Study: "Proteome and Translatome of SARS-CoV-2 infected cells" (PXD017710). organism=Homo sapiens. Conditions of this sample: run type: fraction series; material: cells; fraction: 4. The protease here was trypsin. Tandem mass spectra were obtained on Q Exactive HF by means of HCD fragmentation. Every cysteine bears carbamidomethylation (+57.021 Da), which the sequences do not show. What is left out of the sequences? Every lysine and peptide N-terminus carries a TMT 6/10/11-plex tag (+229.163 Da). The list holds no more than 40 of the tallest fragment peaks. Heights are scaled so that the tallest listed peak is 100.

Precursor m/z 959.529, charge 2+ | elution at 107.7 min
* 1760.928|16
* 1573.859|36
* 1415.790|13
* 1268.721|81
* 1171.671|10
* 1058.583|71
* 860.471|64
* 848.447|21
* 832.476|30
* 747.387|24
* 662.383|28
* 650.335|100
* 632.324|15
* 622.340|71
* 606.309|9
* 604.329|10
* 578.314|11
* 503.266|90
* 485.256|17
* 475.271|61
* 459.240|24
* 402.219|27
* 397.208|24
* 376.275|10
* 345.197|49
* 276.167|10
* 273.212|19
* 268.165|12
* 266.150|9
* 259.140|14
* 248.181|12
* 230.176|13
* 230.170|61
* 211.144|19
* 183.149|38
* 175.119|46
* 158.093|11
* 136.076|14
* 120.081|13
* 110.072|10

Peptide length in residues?
16 residues long.

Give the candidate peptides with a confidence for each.
DGTFPLPIGESVTVTR - 0.99

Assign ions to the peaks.
immonium F 120.081 | y1-NH3 158.093 | y1 175.119 | int PL-CO 183.149 | int PL 211.144 | whole tag 230.170 | y2-NH3 259.140 | int PIG 268.165 | y2 276.167 | b1 345.197 | int PIGE 397.208 | b2 402.219 | a3 475.271 | b3-H2O 485.256 | b3 503.266 | a4 622.340 | b4-H2O 632.324 | b4 650.335 | y6 662.383 | b5 747.387 | a6 832.476 | y8 848.447 | b6 860.471 | y10 1058.583 | y11 1171.671 | y12 1268.721 | y13 1415.790 | y15 1573.859

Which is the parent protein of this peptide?
Intercellular adhesion molecule 1 (ICAM1, P05362), residues 434 to 449.

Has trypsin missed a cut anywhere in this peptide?
Zero missed sites.

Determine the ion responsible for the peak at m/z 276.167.
The peak at m/z 276.167 is the ion y2, which here means the last 2 residues (TR), charge 1+.